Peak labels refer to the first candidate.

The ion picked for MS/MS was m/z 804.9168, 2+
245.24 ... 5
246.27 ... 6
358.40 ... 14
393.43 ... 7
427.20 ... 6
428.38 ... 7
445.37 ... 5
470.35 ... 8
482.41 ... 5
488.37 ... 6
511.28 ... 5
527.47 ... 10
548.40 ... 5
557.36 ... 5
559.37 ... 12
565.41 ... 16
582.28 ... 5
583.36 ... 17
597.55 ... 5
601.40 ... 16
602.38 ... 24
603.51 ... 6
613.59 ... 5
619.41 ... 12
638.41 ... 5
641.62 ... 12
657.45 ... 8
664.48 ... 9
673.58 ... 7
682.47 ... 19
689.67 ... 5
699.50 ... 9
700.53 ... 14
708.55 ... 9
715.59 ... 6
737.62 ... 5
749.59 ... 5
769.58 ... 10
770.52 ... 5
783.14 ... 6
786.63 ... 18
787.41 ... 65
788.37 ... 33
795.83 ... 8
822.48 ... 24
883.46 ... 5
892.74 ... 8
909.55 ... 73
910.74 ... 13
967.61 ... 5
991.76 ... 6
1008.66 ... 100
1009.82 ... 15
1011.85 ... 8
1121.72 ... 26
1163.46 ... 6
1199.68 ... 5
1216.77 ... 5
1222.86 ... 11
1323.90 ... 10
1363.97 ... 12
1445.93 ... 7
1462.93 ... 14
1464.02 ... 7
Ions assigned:
ion	m/z
y2	246.27
y3	393.43
y6	708.55
y7	822.48
y8	909.55
y9	1008.66
y10	1121.72
y11	1222.86
y12	1323.90
b5	488.37
b6	601.40
b7	700.53
b8	787.41
b12	1216.77
b13	1363.97
b14	1462.93
b5-H2O	470.35
b6-H2O	583.36
b7-H2O	682.47
b8-H2O	769.58
b9-H2O	883.46
b12-NH3	1199.68
b14-NH3	1445.93
b8-H2O M+1	770.52
b8 M+1	788.37
y8 M+1	910.74
y9 M+1	1009.82
b14 M+1	1464.02
Peptide: GEVTTIVSNNSNFVK
Probability: 99%
Modifications: none; Theoretical neutral mass: 1607.8155 Da; Precursor mass error: +2.2 ppm; Intensity explained: 65%; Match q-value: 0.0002; Protein's organism: Myxococcus xanthus; Neutral mass: 1607.819 Da; Order taken from the database: G1-V3, N10-N12

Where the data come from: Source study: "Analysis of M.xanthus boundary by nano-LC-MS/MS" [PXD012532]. This one is from Myxococcus xanthus DK 1622. The sample: strain: DK1622; material: colony cells from interaction zone; medium: CTT agar (1.5%); pairing: wild type with wild type (non-boundary); genotype: wild type. Proteins were digested with trypsin. Fragmentation: CID; instrument: LTQ Orbitrap Velos. Low-resolution MS/MS; allow 0.5 m/z on fragment masses.